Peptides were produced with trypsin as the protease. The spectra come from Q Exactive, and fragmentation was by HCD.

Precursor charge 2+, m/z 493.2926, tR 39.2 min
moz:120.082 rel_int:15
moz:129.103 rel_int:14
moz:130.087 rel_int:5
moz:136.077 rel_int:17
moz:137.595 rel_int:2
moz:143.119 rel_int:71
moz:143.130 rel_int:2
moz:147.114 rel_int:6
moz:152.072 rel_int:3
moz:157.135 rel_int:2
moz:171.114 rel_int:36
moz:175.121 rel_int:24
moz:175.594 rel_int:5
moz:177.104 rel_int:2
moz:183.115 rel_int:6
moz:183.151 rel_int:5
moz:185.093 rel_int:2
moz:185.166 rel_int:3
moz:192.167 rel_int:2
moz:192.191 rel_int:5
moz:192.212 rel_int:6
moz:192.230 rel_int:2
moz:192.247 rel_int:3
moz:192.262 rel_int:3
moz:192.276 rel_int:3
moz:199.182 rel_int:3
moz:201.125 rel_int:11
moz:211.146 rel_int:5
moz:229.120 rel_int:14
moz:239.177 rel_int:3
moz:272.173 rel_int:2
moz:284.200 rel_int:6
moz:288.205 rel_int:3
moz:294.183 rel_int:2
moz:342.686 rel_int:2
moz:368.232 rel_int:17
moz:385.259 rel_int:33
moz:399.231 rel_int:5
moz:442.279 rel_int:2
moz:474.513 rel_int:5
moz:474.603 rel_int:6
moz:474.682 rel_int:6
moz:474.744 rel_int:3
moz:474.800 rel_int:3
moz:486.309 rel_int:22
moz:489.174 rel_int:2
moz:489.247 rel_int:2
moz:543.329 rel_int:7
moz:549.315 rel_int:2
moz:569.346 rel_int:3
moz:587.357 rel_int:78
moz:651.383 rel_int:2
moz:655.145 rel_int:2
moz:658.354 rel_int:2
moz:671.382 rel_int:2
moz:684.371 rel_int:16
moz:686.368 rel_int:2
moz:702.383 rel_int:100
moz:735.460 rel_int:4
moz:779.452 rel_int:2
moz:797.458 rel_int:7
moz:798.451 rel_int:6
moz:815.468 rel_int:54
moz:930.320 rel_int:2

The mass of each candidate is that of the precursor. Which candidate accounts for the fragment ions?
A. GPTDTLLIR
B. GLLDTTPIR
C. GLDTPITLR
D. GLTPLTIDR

B

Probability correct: 99%
Matched peaks: 702.383 [y6], 587.357 [y5], 143.119 [a2], 815.468 [y7], 171.114 [b2], 385.259 [y3], 175.121 [y1], 486.309 [y4], 368.232 [y3-NH3], 684.371 [y6-H2O], 229.120 [internal-LD], 201.125 [internal-LD-CO], 797.458 [y7-H2O], 284.200 [b3], 798.451 [y7-NH3], 399.231 [b4], 183.151 [internal-PI-CO], 211.146 [internal-PI], 288.205 [y2], 569.346 [y5-H2O], 294.183 [y5++], 342.686 [y6-H2O++]